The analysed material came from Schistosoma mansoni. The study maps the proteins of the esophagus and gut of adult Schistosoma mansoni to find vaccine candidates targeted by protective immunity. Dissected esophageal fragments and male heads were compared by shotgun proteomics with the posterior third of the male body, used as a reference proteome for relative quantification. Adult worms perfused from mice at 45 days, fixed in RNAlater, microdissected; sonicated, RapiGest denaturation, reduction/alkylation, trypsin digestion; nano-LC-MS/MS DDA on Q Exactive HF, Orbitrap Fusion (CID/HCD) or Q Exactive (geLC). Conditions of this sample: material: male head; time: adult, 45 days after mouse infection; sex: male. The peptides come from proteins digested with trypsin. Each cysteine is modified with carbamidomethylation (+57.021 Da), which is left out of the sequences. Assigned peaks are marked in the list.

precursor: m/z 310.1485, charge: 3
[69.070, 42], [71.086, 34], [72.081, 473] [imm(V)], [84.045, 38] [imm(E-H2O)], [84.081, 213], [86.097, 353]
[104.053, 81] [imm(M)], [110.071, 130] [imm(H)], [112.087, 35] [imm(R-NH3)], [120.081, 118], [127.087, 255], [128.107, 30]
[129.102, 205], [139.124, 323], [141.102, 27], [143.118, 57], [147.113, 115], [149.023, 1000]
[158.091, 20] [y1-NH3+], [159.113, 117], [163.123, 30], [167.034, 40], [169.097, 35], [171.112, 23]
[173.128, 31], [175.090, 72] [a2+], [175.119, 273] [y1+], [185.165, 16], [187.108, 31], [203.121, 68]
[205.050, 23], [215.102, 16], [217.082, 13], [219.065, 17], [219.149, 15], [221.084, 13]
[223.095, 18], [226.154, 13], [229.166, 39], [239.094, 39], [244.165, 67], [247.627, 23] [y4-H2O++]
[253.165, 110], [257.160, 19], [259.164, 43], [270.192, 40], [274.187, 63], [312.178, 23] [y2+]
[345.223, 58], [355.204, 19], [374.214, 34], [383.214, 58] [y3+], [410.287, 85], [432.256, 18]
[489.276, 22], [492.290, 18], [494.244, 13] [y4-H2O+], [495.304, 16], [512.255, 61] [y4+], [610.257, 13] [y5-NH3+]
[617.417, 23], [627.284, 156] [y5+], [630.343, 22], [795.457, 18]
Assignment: AMVDEAHR, probability 0.99
Mods: none | Theoretical neutral mass: 927.4233 Da | Error: +0.5 ppm | Matched intensity: 27% | Cleavages seen: 5 of 7 | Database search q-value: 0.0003 | Stretches of unproven order: A1-V3